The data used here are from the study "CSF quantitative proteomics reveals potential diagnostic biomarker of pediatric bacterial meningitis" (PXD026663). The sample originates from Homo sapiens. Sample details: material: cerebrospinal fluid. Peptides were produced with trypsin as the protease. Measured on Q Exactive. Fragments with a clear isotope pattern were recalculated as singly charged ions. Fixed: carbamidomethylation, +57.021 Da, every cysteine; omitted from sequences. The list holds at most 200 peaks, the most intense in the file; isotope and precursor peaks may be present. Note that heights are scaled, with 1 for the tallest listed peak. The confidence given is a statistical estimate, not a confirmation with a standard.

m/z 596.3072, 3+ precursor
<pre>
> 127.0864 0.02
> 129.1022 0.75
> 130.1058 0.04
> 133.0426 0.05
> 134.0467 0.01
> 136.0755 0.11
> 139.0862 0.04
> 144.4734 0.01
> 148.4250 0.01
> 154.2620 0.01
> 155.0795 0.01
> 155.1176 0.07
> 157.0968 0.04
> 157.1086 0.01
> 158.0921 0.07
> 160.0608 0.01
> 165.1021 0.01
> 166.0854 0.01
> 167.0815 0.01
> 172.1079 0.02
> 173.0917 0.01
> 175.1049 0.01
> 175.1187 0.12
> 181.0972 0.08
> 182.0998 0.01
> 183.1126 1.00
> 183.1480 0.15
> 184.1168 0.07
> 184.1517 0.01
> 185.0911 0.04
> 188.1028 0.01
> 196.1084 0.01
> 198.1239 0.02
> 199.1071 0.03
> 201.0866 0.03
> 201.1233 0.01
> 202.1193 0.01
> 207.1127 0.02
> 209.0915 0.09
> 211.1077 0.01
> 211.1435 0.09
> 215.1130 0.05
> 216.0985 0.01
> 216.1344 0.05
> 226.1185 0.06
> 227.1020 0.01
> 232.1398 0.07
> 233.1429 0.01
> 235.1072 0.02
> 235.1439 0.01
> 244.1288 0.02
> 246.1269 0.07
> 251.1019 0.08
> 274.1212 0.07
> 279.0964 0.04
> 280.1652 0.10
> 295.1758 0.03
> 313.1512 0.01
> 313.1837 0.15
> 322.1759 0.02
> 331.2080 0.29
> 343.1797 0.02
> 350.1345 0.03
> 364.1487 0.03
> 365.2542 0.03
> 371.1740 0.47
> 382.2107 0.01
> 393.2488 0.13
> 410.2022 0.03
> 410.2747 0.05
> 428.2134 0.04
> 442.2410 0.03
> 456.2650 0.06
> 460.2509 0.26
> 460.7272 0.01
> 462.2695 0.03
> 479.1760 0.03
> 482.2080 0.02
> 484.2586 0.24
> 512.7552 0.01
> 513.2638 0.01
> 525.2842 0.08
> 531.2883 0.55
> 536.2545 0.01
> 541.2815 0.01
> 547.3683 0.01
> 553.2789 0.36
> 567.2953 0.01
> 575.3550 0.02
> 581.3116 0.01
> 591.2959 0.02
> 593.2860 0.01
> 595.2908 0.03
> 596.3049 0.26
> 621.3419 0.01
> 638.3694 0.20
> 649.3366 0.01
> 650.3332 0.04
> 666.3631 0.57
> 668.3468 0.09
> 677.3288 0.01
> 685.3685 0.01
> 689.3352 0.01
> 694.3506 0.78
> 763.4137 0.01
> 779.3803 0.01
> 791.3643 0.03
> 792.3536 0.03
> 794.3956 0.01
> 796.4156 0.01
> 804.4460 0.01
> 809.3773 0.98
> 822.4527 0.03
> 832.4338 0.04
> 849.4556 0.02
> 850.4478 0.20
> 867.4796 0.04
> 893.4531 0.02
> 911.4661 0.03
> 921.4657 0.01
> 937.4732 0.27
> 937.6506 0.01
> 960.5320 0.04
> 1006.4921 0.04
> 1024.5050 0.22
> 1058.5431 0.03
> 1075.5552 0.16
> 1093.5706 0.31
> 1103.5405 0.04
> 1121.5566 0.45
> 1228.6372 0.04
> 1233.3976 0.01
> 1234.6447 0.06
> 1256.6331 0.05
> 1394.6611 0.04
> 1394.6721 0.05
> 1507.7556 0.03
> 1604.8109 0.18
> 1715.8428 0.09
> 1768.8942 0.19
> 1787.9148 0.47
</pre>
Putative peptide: AGLAFTNSASSPPSAPGVR
P(correct): 90%
Alternative assignments: none
Calculated mass: 1785.9010 Da
Precursor error: -0.7 ppm
Bonds covered: 7 of 18
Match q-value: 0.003
Observed mass: 1785.900 Da
Stretches of unproven order: G2-A4, T6-S8, A9-S10, S11-P16, G17-V18
Marked peaks: 175.12: y1, 331.21: y3, 867.48: y9, 513.26: y11^2+, 1715.84: y18, 313.18: b4, 460.25: b5, 157.11: y1-H2O, 158.09: y1-NH3, 666.36: y7-NH3, 763.41: y8-NH3, 382.21: y8-NH3^2+, 849.46: y9-H2O, 850.45: y9-NH3, 937.47: y10-NH3, 295.18: b4-H2O, 442.24: b5-H2O, 596.30: parent^3+